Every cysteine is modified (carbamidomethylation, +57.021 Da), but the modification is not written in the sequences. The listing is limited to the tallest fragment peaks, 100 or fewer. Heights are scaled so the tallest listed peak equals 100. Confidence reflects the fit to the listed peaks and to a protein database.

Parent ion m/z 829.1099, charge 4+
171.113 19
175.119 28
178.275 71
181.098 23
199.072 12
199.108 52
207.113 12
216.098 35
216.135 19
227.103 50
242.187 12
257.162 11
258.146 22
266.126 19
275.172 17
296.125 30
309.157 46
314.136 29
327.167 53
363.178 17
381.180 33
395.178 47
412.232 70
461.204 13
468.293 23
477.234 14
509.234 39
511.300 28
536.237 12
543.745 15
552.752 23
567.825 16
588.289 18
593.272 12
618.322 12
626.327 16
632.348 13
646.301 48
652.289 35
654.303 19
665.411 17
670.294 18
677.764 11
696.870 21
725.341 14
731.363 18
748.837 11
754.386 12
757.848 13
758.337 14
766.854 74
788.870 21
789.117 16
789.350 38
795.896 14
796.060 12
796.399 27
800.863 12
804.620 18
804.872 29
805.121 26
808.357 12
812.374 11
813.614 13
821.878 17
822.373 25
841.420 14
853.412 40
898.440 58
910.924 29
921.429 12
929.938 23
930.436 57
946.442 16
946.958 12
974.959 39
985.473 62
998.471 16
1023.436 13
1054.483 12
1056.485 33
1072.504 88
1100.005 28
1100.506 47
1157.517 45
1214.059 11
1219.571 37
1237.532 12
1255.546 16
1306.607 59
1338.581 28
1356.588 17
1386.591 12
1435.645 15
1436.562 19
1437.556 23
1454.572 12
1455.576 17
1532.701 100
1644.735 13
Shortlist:
1. RGM[+15.9949]AYGHIDSYGADDS[+79.9663]EEEGAGPVERPPVR: 99%
Monoisotopic mass: 3312.4143 Da | Matched intensity: 28% | Neutral mass: 3312.410 Da
Assigned peaks:
- b7^2+, 395.178
- y21-H3PO4^2+ isotope, 1100.506
- y22-H3PO4^2+, 1157.517
- y16-H3PO4^2+, 853.412
- b9^2+, 509.234
- y19-H3PO4^2+, 974.959
- b7, 789.350
- b6, 652.289
- y20-H3PO4^2+, 1056.485
- precursor-H3PO4^4+ isotope, 804.872
- y17-H3PO4^2+, 910.924
- y1, 175.119
- y21-H3PO4^2+, 1100.005
- precursor-H3PO4^4+ 2nd isotope, 805.121
- b10^2+, 552.752
- y4, 468.293
- y13^2+, 696.870
- precursor-H3PO4^4+, 804.620
- b6-CH4SO, 588.289
- y11^2+, 567.825
- y18-H3PO4^2+, 946.442
- b10-H2O^2+, 543.745
- b7-CH4SO, 725.341
- y15-H3PO4^2+, 795.896
- y12^2+, 632.348
- y18-H3PO4^2+ isotope, 946.958
- y23-H3PO4^2+, 1214.059
- y2-NH3, 257.162

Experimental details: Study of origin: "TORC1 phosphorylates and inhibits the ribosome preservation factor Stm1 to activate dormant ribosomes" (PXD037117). Organisms in this study: Saccharomyces cerevisiae and Homo sapiens. Sample conditions: extract: phosphopeptides (Fe(III)-IMAC enrichment). The peptides were measured on Orbitrap Fusion Lumos.